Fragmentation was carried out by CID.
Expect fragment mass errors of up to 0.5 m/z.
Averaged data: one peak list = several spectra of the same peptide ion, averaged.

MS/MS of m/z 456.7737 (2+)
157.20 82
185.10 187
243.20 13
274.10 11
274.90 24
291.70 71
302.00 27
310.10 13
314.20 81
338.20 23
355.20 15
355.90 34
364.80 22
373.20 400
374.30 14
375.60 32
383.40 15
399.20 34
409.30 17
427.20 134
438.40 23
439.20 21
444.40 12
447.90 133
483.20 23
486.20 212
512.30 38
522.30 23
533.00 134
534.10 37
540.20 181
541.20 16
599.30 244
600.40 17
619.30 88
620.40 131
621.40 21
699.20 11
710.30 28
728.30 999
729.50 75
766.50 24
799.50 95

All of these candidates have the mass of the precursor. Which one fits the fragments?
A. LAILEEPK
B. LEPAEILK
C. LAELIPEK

LAELIPEK, candidate C. b and y ions that find a matching peak: 7 for A, 5 for B and 12 for C.

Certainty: confident
What each peak is:
y_3: 373.20
y_4: 486.20
y_5: 599.30
y_6: 728.30
y_6(2+): 364.80
y_7: 799.50
b_2: 185.10
b_3: 314.20
b_4: 427.20
b_5: 540.20
b_7: 766.50
y_6-H2O: 710.30
b_5-H2O: 522.30
b_6-H2O: 619.30
a_2: 157.20
a_4: 399.20
a_5: 512.30
prec-H2O(2+): 447.90
y_3+i: 374.30
b_5+i: 541.20
y_5+i: 600.40